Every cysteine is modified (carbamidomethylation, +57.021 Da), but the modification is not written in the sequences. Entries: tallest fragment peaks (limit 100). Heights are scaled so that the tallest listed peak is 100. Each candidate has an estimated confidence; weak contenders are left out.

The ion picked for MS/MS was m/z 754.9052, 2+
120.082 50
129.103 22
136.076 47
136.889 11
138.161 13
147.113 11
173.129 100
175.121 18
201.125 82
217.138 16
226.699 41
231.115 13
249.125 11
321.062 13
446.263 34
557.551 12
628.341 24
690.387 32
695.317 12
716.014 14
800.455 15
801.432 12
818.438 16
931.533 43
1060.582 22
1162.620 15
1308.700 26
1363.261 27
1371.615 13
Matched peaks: 147.113 y1, 446.263 y4, 690.387 y6, 818.438 y7, 931.533 y8, 1060.582 y9, 1308.700 y11, 201.125 b2, 129.103 y1-H2O, 801.432 y7-NH3, 173.129 a2, 231.115 internal FT-H2O, 249.125 internal FT, 120.082 imm F
Peptide matches: {"TVFTELQLMGLEK": 0.99}
Error: +0.2 ppm; Share of listed intensity explained: 62%; Bonds covered: 7 of 12; Organism: Homo sapiens; Order not fixed by the main ion series: T1-V2, F3-T4, L8-M9, G10-E12

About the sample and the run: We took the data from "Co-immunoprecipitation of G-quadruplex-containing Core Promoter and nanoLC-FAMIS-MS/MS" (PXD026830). The sample under study is from Homo sapiens. For digestion, trypsin was used. Mass spectrometer Orbitrap Exploris 480, fragmentation HCD.